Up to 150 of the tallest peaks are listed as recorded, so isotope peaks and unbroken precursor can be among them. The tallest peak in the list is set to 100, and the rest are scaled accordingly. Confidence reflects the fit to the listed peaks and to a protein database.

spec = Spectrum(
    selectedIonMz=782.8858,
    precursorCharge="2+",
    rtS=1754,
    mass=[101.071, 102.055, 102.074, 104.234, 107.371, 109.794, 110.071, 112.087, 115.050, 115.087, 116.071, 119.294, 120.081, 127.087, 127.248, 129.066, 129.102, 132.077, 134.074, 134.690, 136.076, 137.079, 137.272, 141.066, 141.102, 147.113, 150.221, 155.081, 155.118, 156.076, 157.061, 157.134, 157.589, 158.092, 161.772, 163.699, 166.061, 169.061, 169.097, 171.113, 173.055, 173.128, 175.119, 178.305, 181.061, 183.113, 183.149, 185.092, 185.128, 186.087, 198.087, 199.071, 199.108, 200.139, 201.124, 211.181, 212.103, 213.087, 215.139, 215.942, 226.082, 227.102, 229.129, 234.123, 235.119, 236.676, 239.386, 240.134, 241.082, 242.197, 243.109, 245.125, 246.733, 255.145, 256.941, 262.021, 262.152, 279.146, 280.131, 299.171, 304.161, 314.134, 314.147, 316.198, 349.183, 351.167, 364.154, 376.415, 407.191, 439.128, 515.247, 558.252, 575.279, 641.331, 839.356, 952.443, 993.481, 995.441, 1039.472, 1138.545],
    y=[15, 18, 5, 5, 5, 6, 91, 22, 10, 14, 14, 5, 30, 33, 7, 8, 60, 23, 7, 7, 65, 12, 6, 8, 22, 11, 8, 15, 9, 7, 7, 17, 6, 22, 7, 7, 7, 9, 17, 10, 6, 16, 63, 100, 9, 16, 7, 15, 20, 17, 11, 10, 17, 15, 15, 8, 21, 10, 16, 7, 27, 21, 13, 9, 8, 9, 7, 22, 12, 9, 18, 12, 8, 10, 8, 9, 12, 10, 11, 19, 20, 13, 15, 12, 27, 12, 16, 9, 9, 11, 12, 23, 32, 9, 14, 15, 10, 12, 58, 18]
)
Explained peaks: y1 +R = 175.119, y2 +S = 262.152, y3 +S = 349.183, y5 +PE = 575.279, y7 +M[Dioxidation]T = 839.356, y8 +L = 952.443, y9 +S = 1039.472, y10 +V = 1138.545, b2 +LA = 185.128, b3 +N = 299.171, y1-NH3 = 158.092, y2-NH3 = 245.125, y5-NH3 = 558.252, a2 = 157.134, internal PES = 314.134, internal ANQ = 314.147, internal SLM[Dioxidation] = 364.154, immonium Q = 101.071, immonium E = 102.055, immonium R-NH3 = 112.087
Best candidate: LANQVSLM[Dioxidation]TPESSR
Conf.: 0.90
Elemental formula: C63H109N19O25S
Monoisotopic mass: 1563.7563 Da
Explained intensity: 27%
Source protein: Cubilin (O3P69_001286, A0AAW0URK2)
Location: 759-772
Neutral mass: 1563.757 Da

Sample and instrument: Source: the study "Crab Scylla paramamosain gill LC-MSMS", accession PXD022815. Taxon: Scylla paramamosain. The protease here was trypsin. Mass spectrometer Orbitrap Fusion Lumos, fragmentation HCD.